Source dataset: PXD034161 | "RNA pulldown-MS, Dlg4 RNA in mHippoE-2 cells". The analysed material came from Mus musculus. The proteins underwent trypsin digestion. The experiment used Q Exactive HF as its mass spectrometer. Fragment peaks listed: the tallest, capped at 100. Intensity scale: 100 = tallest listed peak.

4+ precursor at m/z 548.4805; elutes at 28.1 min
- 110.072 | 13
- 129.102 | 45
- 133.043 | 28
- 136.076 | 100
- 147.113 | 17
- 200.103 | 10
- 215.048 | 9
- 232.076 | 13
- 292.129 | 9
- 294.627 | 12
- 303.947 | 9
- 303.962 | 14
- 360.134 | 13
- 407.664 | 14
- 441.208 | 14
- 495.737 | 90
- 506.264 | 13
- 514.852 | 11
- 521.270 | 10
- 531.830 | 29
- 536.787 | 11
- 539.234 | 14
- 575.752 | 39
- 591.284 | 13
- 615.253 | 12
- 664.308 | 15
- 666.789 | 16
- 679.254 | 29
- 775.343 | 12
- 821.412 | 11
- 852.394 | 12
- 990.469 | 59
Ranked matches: {"KENC[Carbamidomethyl]M[Oxidation]YQAC[Carbamidomethyl]PTQDC[Carbamidomethyl]NKK": 0.90}
Matched intensity: 71% | Bonds covered: 5 of 16 | Neutral mass: 2189.893 Da
Annotated peaks: y1 (147.113); y5 (664.308); y8 (990.469); y8²⁺ (495.737); y9²⁺ (575.752); b5 (679.254); y1-H2O (129.102); y6-NH3 (775.343); y11-NH3²⁺ (666.789); b5-CH4SO (615.253); internal QA (200.103); internal AC[Carbamidomethyl] (232.076); internal YQ (292.129); internal QAC[Carbamidomethyl] (360.134); Imm-C(cam) (133.043); Imm-Y (136.076)